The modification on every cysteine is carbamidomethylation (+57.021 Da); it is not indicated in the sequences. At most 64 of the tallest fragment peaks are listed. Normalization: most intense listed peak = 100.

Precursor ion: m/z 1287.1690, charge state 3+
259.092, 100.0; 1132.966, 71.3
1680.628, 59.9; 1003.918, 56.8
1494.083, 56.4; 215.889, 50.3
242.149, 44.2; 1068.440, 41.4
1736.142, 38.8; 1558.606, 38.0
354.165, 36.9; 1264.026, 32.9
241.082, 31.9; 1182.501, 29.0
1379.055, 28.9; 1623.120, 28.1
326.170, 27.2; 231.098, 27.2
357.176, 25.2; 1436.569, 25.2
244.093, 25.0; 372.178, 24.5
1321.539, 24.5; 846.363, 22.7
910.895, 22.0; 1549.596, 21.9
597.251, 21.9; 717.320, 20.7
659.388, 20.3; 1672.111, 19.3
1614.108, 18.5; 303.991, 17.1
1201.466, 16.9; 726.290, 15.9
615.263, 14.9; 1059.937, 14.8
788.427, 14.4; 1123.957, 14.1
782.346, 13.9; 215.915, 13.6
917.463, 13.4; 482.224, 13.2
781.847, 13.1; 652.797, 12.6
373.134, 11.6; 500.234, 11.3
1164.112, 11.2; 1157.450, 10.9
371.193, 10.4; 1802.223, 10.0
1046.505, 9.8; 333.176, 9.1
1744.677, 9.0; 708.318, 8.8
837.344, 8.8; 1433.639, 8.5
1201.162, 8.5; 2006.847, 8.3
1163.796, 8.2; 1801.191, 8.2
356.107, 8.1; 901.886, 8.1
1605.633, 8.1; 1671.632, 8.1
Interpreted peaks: 231.098 = a_2; 241.082 = b_2-H2O; 242.149 = IQ internal; 244.093 = QD internal; 259.092 = b_2; 333.176 = y_3; 354.165 = b_3-H2O; 357.176 = IQD internal; 371.193 = EIQ internal; 372.178 = b_3; 373.134 = QDE internal; 482.224 = b_4-H2O; 500.234 = b_4; 597.251 = b_5-H2O; 615.263 = b_5; 652.797 = y_11 2+; 659.388 = y_6; 708.318 = y_12-H2O 2+; 717.320 = y_12 2+; 726.290 = b_6-H2O; 781.847 = y_13 2+; 782.346 = y_13 2+ iso1; 788.427 = y_7; 846.363 = y_14 2+; 901.886 = y_15-H2O 2+; 910.895 = y_15 2+; 917.463 = y_8; 1003.918 = y_17 2+; 1046.505 = y_9; 1059.937 = y_18-NH3 2+; 1068.440 = y_18 2+; 1123.957 = y_19-H2O 2+; 1132.966 = y_19 2+; 1182.501 = y_20 2+; 1264.026 = y_21 2+; 1321.539 = y_22 2+; 1379.055 = y_23 2+; 1433.639 = y_12; 1436.569 = y_24 2+; 1494.083 = y_25 2+; 1549.596 = y_26-H2O 2+; 1558.606 = y_26 2+; 1614.108 = y_27-H2O 2+; 1623.120 = y_27 2+; 1671.632 = y_28-H2O 2+; 1672.111 = y_28-NH3 2+; 1680.628 = y_28 2+; 1736.142 = y_29-NH3 2+; 1744.677 = y_29 2+; 1801.191 = y_30 2+; 2006.847 = y_17
Likeliest peptide: EEIQDEEDDDDYVEEGEEEEEEEEEEGLRGEK
Conf.: near certain, 99%
Could also be: none
Mods: none
Molecular formula: C154H227N37O79
Calculated monoisotopic mass: 3858.4883 Da
Mass error: -0.8 ppm
Backbone bonds with an ion: 24 of 31
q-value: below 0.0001
Measured neutral mass: 3858.485 Da

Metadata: Sample from Bos taurus. Proteins were subjected to digestion with trypsin. Recorded with HCD fragmentation (instrument: Q Exactive).